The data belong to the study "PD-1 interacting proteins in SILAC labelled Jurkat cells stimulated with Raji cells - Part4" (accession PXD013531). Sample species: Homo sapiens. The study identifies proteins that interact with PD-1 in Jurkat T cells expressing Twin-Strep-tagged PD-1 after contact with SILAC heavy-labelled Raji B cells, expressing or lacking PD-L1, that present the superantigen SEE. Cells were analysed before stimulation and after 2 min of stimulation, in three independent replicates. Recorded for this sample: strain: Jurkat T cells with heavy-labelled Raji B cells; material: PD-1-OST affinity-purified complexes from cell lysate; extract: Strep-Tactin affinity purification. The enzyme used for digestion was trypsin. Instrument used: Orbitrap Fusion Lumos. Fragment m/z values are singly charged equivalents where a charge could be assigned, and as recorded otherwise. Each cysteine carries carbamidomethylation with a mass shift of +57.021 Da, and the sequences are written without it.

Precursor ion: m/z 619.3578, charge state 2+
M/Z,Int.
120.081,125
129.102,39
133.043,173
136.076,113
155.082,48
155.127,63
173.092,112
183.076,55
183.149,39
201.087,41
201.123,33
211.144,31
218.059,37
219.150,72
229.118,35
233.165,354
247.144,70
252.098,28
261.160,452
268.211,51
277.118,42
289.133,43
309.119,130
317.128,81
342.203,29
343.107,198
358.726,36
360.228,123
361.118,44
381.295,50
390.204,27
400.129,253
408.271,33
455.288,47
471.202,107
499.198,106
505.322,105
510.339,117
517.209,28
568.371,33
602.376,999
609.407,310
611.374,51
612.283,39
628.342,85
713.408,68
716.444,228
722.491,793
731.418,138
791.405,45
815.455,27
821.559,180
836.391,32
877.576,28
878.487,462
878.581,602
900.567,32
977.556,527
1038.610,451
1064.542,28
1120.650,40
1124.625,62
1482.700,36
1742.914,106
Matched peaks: 602.376 y6, 977.556 y9, 878.487 y8, 261.160 b2, 233.165 a2, 731.418 y7, 120.081 immonium F, 360.228 b3, 505.322 y5, 713.408 y7-H2O, 155.127 y1, 1124.625 y10, 408.271 y4
Call: IFVFEPPPGVK(+8)
Probability: 0.99
Chemical formula: C56[13C]6H92N10[15N]2O14
Theoretical neutral mass: 1236.6998 Da
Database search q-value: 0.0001